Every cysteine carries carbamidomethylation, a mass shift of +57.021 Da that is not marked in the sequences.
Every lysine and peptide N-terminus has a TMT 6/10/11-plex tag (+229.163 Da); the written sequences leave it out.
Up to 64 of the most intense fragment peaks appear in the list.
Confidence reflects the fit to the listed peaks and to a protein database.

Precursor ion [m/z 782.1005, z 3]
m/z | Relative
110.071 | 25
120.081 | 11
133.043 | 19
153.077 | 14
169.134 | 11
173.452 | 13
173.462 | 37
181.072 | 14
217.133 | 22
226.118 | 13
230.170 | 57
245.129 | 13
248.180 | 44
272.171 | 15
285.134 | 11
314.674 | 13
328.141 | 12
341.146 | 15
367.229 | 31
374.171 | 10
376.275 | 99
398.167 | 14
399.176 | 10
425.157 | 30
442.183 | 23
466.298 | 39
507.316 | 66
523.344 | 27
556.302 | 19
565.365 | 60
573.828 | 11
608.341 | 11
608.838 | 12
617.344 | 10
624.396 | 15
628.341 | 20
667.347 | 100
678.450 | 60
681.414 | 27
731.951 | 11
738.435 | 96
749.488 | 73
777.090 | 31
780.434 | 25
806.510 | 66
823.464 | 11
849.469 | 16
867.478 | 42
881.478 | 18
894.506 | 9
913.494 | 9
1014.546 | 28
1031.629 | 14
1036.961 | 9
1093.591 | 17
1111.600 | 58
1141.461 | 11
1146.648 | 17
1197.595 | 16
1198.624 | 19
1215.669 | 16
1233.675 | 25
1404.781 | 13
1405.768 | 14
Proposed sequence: HVVIAGPQDSPFEGGTFK
Probability correct: 0.90
PTMs: only the fixed ones
Elemental formula: C102[13C]8H168N24[15N]2O30
Matched intensity: 63%
Bonds covered: 16 of 17
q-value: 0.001
Protein's organism: Homo sapiens
Neutral mass: 2343.280 Da
Specificity: one end was not made by the enzyme
Residues whose order the peaks leave open: P7-Q8
Fragment matches:
y1 376.275
y5 738.435
b5 749.488
b6 806.510
b3 565.365
b4 678.450
y8 1111.600
whole tag 230.170
y6 867.478
b2 466.298
b1 367.229
y7 1014.546
y4 681.414
y2 523.344
Imm-H 110.071
b10 1233.675
internal PF-CO 217.133
y8^2 556.302
y9 1198.624
b9 1146.648
y8-H2O 1093.591
y6-H2O 849.469
b10-H2O 1215.669
internal PQD 341.146
y3 624.396
internal GPQD 398.167
b8 1031.629
internal PF 245.129
internal PQ 226.118
b10-H2O^2 isotope 608.838
b9^2 573.828
b10-H2O^2 608.341
Imm-F 120.081
b10^2 617.344
internal PFE 374.171

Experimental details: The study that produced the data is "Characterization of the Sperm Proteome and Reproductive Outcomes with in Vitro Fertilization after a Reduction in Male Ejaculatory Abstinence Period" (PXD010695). Species: Homo sapiens. Digestion enzyme: trypsin. Mass spectrometer: Orbitrap Fusion. Fragmentation method: HCD.